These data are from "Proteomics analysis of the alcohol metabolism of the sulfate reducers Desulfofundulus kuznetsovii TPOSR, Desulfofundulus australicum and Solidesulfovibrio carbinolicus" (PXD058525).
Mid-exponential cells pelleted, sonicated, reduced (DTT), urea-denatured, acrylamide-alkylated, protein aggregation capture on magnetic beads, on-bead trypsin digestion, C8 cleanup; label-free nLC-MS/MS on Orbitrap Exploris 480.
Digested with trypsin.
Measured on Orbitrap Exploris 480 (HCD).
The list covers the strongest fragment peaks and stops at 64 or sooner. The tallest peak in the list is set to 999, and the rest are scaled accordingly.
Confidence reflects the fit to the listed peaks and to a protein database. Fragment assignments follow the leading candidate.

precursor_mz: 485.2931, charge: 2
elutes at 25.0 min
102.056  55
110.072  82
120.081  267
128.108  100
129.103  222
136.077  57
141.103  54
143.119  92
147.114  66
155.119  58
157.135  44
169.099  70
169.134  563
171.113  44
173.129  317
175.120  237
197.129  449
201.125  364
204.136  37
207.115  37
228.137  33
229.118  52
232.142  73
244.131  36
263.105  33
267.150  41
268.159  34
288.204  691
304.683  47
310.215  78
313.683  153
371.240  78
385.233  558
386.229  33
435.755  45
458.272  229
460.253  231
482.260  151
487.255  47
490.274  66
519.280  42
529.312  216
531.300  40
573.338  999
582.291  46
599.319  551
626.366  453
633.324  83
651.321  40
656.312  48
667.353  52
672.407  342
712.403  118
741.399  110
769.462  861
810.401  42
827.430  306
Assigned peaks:
- y1 +R, 175.120
- y2 +I, 288.204
- y4 +GD, 460.253
- y5 +L, 573.338
- y6 +V, 672.407
- y7 +P, 769.462
- y7++, 385.233
- y8++ +T, 435.755
- b2 +VT, 201.125
- a2, 173.129
- int LG-CO, 143.119
- int PV-CO, 169.134
- int LG, 171.113
- int PV, 197.129
- int DI, 229.118
- int PVL, 310.215
- int PVLGD, 482.260
Interpretation: VTPVLGDIR (prob. 0.99)
Modifications: none | Intensity explained: 59% | Cleavages seen: 7 of 8 | From protein: Class I SAM-dependent methyltransferase (C3Y92_12390, A0A4P6HRP2) | Residues: 90-98